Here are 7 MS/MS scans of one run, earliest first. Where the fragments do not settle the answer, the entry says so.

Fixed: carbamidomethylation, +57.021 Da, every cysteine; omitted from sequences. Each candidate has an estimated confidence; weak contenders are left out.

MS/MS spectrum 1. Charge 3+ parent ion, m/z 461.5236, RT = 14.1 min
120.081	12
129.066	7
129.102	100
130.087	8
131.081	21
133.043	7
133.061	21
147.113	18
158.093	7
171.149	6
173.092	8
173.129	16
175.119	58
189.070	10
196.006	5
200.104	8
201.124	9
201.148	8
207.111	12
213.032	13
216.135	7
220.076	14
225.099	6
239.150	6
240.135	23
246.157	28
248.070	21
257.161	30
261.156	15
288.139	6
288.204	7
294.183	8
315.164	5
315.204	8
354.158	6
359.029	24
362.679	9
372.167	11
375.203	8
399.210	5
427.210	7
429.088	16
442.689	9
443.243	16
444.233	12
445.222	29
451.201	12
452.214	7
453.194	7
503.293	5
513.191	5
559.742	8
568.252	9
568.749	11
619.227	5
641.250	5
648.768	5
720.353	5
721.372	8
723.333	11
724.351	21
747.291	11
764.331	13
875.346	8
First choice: SCSFHSCQQKN
P(correct): 99%
Neutral mass: 1381.549 Da
Labelled peaks:
120.081	12	imm(F)
129.066	7	?
129.102	100	?
130.087	8	?
131.081	21	y2++
133.043	7	imm(C(cam))
133.061	21	y1
147.113	18	?
158.093	7	?
171.149	6	?
173.092	8	?
173.129	16	?
175.119	58	?
189.070	10	?
196.006	5	?
200.104	8	?
201.124	9	?
201.148	8	?
207.111	12	?
213.032	13	?
216.135	7	?
220.076	14	a2
225.099	6	?
239.150	6	?
240.135	23	?
246.157	28	?
248.070	21	b2
257.161	30	?
261.156	15	y2
288.139	6	?
288.204	7	?
294.183	8	?
315.164	5	?
315.204	8	?
354.158	6	?
359.029	24	?
362.679	9	?
372.167	11	?
375.203	8	?
399.210	5	?
427.210	7	?
429.088	16	?
442.689	9	y7-NH3++
443.243	16	?
444.233	12	?
445.222	29	?
451.201	12	y7++
452.214	7	?
453.194	7	?
503.293	5	?
513.191	5	?
559.742	8	y9-NH3++
568.252	9	y9++
568.749	11	y9++ isotope
619.227	5	b5
641.250	5	?
648.768	5	?
720.353	5	?
721.372	8	?
723.333	11	?
724.351	21	?
747.291	11	?
764.331	13	y6
875.346	8	?

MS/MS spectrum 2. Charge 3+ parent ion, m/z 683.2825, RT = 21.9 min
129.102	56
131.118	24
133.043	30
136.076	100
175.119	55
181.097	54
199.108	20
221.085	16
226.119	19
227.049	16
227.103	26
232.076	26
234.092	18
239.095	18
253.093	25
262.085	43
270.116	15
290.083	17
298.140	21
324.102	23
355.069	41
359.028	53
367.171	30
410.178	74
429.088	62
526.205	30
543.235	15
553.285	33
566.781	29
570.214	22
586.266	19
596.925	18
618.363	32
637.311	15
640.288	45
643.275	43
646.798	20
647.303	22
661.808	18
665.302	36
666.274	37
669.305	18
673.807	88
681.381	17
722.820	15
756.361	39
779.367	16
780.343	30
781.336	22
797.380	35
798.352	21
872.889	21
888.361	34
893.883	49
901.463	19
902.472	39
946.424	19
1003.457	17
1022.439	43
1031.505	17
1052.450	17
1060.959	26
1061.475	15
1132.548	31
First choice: TCPQGSMYTPSKGECCGK
P(correct): 60%
Neutral mass: 2046.826 Da
Labelled peaks:
129.102	56	y1-H2O
131.118	24	?
133.043	30	imm(C(cam))
136.076	100	imm(Y)
175.119	55	?
181.097	54	?
199.108	20	?
221.085	16	?
226.119	19	?
227.049	16	?
227.103	26	?
232.076	26	?
234.092	18	a2
239.095	18	?
253.093	25	?
262.085	43	b2
270.116	15	?
290.083	17	?
298.140	21	?
324.102	23	?
355.069	41	?
359.028	53	?
367.171	30	?
410.178	74	?
429.088	62	?
526.205	30	b5-H2O
543.235	15	?
553.285	33	?
566.781	29	?
570.214	22	?
586.266	19	?
596.925	18	?
618.363	32	?
637.311	15	?
640.288	45	?
643.275	43	?
646.798	20	?
647.303	22	?
661.808	18	?
665.302	36	?
666.274	37	?
669.305	18	?
673.807	88	?
681.381	17	?
722.820	15	?
756.361	39	?
779.367	16	?
780.343	30	?
781.336	22	y14++
797.380	35	?
798.352	21	?
872.889	21	?
888.361	34	?
893.883	49	y16++
901.463	19	?
902.472	39	?
946.424	19	?
1003.457	17	?
1022.439	43	y9
1031.505	17	?
1052.450	17	?
1060.959	26	?
1061.475	15	?
1132.548	31	?

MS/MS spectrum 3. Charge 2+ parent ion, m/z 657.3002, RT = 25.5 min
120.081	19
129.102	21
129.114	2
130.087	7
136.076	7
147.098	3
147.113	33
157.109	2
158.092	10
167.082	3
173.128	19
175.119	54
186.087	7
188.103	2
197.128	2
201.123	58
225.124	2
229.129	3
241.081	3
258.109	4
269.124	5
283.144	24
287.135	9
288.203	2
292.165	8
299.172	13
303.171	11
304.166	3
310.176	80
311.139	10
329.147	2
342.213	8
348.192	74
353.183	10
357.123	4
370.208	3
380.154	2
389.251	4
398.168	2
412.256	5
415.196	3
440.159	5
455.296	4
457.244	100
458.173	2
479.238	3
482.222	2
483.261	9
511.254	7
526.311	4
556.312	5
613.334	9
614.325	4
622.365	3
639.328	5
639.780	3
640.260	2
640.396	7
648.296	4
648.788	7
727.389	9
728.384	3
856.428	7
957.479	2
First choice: [Gln->pyro-Glu]-QMNTENSHTLR
P(correct): 99%
Taxon: Dicentrarchus labrax | Neutral mass: 1312.586 Da
Labelled peaks:
120.081	19	?
129.102	21	?
129.114	2	imm(R)
130.087	7	?
136.076	7	?
147.098	3	?
147.113	33	?
157.109	2	y1-H2O
158.092	10	y1-NH3
167.082	3	?
173.128	19	?
175.119	54	y1
186.087	7	?
188.103	2	?
197.128	2	?
201.123	58	?
225.124	2	?
229.129	3	?
241.081	3	?
258.109	4	?
269.124	5	?
283.144	24	?
287.135	9	?
288.203	2	y2
292.165	8	?
299.172	13	?
303.171	11	?
304.166	3	?
310.176	80	?
311.139	10	?
329.147	2	?
342.213	8	?
348.192	74	?
353.183	10	?
357.123	4	b3
370.208	3	?
380.154	2	?
389.251	4	y3
398.168	2	?
412.256	5	?
415.196	3	?
440.159	5	b4-H2O
455.296	4	?
457.244	100	?
458.173	2	b4
479.238	3	y8++
482.222	2	?
483.261	9	?
511.254	7	?
526.311	4	y4
556.312	5	?
613.334	9	?
614.325	4	?
622.365	3	?
639.328	5	?
639.780	3	?
640.260	2	?
640.396	7	?
648.296	4	precursor-H2O++
648.788	7	precursor-NH3++
727.389	9	y6
728.384	3	?
856.428	7	y7
957.479	2	y8

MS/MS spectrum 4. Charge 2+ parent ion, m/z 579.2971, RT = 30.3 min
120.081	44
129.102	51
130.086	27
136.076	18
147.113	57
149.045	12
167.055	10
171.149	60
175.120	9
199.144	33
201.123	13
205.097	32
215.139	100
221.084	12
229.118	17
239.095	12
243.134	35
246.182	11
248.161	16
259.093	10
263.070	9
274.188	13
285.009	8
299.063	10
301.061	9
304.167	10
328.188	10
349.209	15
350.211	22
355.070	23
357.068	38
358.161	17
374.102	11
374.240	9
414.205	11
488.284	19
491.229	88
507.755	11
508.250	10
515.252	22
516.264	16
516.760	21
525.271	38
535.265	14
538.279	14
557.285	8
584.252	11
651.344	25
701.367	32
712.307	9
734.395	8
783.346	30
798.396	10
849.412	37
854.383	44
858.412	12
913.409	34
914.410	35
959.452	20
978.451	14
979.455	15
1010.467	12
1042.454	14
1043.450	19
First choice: VVEEPIPCSK
P(correct): 99%
Taxon: Dicentrarchus labrax | Neutral mass: 1156.580 Da
Labelled peaks:
120.081	44	?
129.102	51	y1-H2O
130.086	27	y1-NH3
136.076	18	?
147.113	57	y1
149.045	12	?
167.055	10	?
171.149	60	a2
175.120	9	?
199.144	33	b2
201.123	13	?
205.097	32	?
215.139	100	?
221.084	12	?
229.118	17	?
239.095	12	?
243.134	35	?
246.182	11	?
248.161	16	?
259.093	10	?
263.070	9	?
274.188	13	?
285.009	8	?
299.063	10	?
301.061	9	?
304.167	10	?
328.188	10	b3
349.209	15	?
350.211	22	?
355.070	23	?
357.068	38	?
358.161	17	?
374.102	11	?
374.240	9	?
414.205	11	?
488.284	19	?
491.229	88	y4
507.755	11	?
508.250	10	?
515.252	22	?
516.264	16	?
516.760	21	?
525.271	38	?
535.265	14	?
538.279	14	?
557.285	8	?
584.252	11	?
651.344	25	?
701.367	32	y6
712.307	9	?
734.395	8	?
783.346	30	?
798.396	10	?
849.412	37	?
854.383	44	?
858.412	12	?
913.409	34	?
914.410	35	?
959.452	20	y8
978.451	14	?
979.455	15	?
1010.467	12	?
1042.454	14	?
1043.450	19	?
Likely co-fragmented peptide: LEDM[Oxidation]YNQVK/2 at m/z 578.27, with b2 243.134, y2 246.182, b3 358.161, y3 374.240, y4 488.284, y5 651.344, y7 913.409, y8 1042.454

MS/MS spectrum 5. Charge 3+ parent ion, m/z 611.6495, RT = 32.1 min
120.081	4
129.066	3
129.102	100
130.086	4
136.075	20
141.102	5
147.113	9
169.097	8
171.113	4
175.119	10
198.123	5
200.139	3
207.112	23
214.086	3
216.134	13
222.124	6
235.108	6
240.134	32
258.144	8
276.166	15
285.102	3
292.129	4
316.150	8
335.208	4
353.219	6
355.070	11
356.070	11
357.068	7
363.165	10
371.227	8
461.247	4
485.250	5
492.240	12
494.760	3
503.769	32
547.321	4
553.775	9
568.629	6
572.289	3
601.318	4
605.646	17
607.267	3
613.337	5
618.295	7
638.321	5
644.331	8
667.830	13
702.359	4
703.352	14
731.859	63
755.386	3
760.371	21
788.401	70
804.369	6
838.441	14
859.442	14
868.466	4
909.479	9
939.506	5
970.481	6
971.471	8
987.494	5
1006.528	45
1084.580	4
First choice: EKLGAVETRLEDSETR
P(correct): 99%
Taxon: Dicentrarchus labrax | Neutral mass: 1831.927 Da
Labelled peaks:
120.081	4	?
129.066	3	?
129.102	100	?
130.086	4	?
136.075	20	?
141.102	5	?
147.113	9	?
169.097	8	?
171.113	4	?
175.119	10	y1
198.123	5	?
200.139	3	?
207.112	23	?
214.086	3	?
216.134	13	?
222.124	6	?
235.108	6	?
240.134	32	b2-H2O
258.144	8	b2
276.166	15	y2
285.102	3	?
292.129	4	?
316.150	8	?
335.208	4	?
353.219	6	b3-H2O
355.070	11	?
356.070	11	?
357.068	7	?
363.165	10	?
371.227	8	b3
461.247	4	?
485.250	5	?
492.240	12	y4
494.760	3	?
503.769	32	?
547.321	4	?
553.775	9	y9++
568.629	6	?
572.289	3	?
601.318	4	?
605.646	17	precursor-H2O+++
607.267	3	y5
613.337	5	?
618.295	7	y10++
638.321	5	?
644.331	8	?
667.830	13	y11++
702.359	4	?
703.352	14	y12++
731.859	63	y13++
755.386	3	?
760.371	21	?
788.401	70	y14++
804.369	6	?
838.441	14	?
859.442	14	?
868.466	4	?
909.479	9	?
939.506	5	?
970.481	6	?
971.471	8	?
987.494	5	?
1006.528	45	?
1084.580	4	?
Likely co-fragmented peptide: AYQVGNQWQK/2 at m/z 611.30, with y1 147.113, b2 235.108, b3 363.165, y3 461.247, y6 760.371, y7 859.442, y8 987.494

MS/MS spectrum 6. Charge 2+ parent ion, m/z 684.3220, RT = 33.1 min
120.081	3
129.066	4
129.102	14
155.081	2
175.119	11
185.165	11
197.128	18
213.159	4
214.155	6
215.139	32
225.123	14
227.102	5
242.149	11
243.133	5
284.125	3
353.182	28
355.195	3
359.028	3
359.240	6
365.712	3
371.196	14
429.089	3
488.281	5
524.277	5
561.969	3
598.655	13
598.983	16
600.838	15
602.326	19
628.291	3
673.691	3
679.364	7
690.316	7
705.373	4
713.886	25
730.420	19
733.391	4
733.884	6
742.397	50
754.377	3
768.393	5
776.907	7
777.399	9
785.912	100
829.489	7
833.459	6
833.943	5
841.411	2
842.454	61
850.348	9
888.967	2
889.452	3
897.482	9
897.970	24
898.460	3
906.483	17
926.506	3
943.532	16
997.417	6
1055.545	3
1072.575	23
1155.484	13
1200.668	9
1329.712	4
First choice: VLGTFCGQENSR
P(correct): 90%
Taxon: Dicentrarchus labrax | Neutral mass: 1366.629 Da
Labelled peaks:
120.081	3	imm(F)
129.066	4	?
129.102	14	?
155.081	2	?
175.119	11	y1
185.165	11	a2
197.128	18	?
213.159	4	b2
214.155	6	?
215.139	32	?
225.123	14	?
227.102	5	?
242.149	11	?
243.133	5	?
284.125	3	?
353.182	28	?
355.195	3	?
359.028	3	?
359.240	6	?
365.712	3	?
371.196	14	?
429.089	3	?
488.281	5	?
524.277	5	?
561.969	3	?
598.655	13	?
598.983	16	?
600.838	15	?
602.326	19	?
628.291	3	?
673.691	3	?
679.364	7	?
690.316	7	y6
705.373	4	?
713.886	25	?
730.420	19	?
733.391	4	?
733.884	6	?
742.397	50	?
754.377	3	?
768.393	5	?
776.907	7	?
777.399	9	?
785.912	100	?
829.489	7	?
833.459	6	?
833.943	5	?
841.411	2	?
842.454	61	?
850.348	9	y7
888.967	2	?
889.452	3	?
897.482	9	?
897.970	24	?
898.460	3	?
906.483	17	?
926.506	3	?
943.532	16	?
997.417	6	y8
1055.545	3	?
1072.575	23	?
1155.484	13	y10
1200.668	9	?
1329.712	4	?

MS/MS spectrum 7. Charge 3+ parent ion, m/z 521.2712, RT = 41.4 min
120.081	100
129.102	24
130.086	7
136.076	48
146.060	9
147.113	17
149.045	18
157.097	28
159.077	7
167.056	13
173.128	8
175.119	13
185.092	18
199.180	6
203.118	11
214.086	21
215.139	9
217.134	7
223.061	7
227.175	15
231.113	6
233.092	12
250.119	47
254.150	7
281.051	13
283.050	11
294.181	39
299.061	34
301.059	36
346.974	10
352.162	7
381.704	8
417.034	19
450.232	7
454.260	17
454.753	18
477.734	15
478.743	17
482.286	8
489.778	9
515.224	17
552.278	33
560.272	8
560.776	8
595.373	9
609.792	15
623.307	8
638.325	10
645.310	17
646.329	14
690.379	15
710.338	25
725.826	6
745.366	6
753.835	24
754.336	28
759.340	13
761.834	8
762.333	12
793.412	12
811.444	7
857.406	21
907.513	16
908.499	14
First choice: [Acetyl]-THAYPFLSAEQKK
P(correct): 90%
Taxon: Dicentrarchus labrax | Neutral mass: 1560.792 Da
Labelled peaks:
120.081	100	imm(F)
129.102	24	y1-H2O
130.086	7	y1-NH3
136.076	48	imm(Y)
146.060	9	?
147.113	17	y1
149.045	18	?
157.097	28	?
159.077	7	?
167.056	13	?
173.128	8	?
175.119	13	?
185.092	18	?
199.180	6	?
203.118	11	?
214.086	21	?
215.139	9	?
217.134	7	?
223.061	7	?
227.175	15	?
231.113	6	?
233.092	12	?
250.119	47	?
254.150	7	?
281.051	13	?
283.050	11	?
294.181	39	?
299.061	34	?
301.059	36	?
346.974	10	?
352.162	7	b3
381.704	8	?
417.034	19	?
450.232	7	?
454.260	17	?
454.753	18	?
477.734	15	?
478.743	17	?
482.286	8	?
489.778	9	?
515.224	17	b4
552.278	33	?
560.272	8	?
560.776	8	?
595.373	9	?
609.792	15	?
623.307	8	?
638.325	10	?
645.310	17	?
646.329	14	?
690.379	15	y6
710.338	25	?
725.826	6	?
745.366	6	?
753.835	24	?
754.336	28	?
759.340	13	b6
761.834	8	?
762.333	12	?
793.412	12	?
811.444	7	?
857.406	21	?
907.513	16	?
908.499	14	?

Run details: Source organism: Dicentrarchus labrax. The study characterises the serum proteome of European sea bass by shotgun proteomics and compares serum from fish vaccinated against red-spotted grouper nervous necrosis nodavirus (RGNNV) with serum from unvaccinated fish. Conditions of this sample: material: blood serum. Enzymatic digestion was performed using trypsin. Analysis was carried out on Orbitrap Exploris 480.